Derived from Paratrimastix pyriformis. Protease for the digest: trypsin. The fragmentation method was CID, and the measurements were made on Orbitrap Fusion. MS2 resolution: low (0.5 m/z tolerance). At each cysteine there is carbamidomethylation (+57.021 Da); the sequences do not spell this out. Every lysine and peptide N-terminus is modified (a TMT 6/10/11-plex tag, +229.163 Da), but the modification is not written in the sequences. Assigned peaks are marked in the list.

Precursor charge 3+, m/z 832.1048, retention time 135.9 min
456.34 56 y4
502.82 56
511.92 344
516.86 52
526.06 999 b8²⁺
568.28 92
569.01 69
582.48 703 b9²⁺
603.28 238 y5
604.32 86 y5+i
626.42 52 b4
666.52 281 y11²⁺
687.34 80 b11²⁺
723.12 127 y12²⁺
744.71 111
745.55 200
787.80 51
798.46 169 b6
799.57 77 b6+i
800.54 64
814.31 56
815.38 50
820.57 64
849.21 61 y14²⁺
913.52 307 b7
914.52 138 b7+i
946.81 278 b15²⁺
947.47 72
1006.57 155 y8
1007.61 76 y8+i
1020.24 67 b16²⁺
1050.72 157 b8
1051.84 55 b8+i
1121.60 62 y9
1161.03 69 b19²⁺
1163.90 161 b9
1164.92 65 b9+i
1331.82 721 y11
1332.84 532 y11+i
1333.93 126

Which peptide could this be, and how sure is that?
LVLAGDDHLPLDQCDFPALR
How sure: 99%
Could also be: none in contention